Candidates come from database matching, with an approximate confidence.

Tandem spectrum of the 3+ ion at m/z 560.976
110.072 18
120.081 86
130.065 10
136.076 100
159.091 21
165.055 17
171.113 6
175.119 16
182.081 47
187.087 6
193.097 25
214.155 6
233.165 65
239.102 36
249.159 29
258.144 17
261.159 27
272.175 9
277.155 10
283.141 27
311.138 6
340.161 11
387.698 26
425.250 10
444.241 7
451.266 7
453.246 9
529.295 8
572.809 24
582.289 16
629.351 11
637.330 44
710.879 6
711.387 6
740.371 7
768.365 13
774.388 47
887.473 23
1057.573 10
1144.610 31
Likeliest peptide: LFYLSGLLHGEYLR
Confidence: very strong
Mods: none
Chemical formula: C81H121N19O20
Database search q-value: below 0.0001
Protein: LD38375p (Dmel\CG7728, Q9VVC9)
Position in protein: 221-234
Taxon: Drosophila melanogaster
Measured neutral mass: 1679.906 Da
Order not fixed by the main ion series: L1-F2, G6-L7, G10-E11, Y12-L13
Matched peaks: 136.076: immonium Y | 120.081: immonium F | 233.165: a(2) | 774.388: y(6) | 637.330: y(5) | 1144.610: y(10) | 249.159: int YL-CO | 261.159: b(2) | 283.141: int FY-CO | 387.698: y(6)++ | 572.809: y(10)++ | 887.473: y(7) | 110.072: immonium H | 258.144: int LSG | 175.119: y(1) | 629.351: y(11)++ | 1057.573: y(9) | 277.155: int YL | 529.295: y(9)++ | 444.241: y(7)++ | 451.266: y(3) | 311.138: int FY | 711.387: y(12)++ isotope | 171.113: int GL | 710.879: y(12)++

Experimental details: In terms of species, the sample is from Drosophila melanogaster. The peptides result from digestion with trypsin. Instrument = Q Exactive; fragmentation = HCD.